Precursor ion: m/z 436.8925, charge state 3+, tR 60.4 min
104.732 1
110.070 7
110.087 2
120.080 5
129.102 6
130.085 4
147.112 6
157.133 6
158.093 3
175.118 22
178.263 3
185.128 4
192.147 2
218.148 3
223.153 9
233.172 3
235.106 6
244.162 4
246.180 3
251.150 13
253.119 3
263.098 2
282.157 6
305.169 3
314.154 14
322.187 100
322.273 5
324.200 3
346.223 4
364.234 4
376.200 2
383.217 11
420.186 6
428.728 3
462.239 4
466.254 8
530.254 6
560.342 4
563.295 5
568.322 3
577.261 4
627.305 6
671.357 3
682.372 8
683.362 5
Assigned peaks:
175.118,y1 +R
383.217,y3 +AH
530.254,y4 +M[Oxidation]
627.305,y5 +P
314.154,y5++
251.150,b2 +HL
364.234,b3 +I
568.322,b5 +FG
682.372,b6 +N
158.093,y1-NH3
466.254,y4-CH4SO
282.157,y5-CH4SO++
346.223,b3-H2O
223.153,a2
110.070,Imm-H
120.080,Imm-F
Top candidate: HLIFGNPM[Oxidation]AHR
How sure: firm
Also possible: none in contention
Modifications: oxidation on M8
Calculated monoisotopic mass: 1307.6557 Da
Error: -0.0 ppm
Bond coverage: 7 of 10
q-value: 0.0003

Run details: Recorded for this sample: organism: Saccharomyces cerevisiae. Enzyme: trypsin. The data were collected using HCD fragmentation.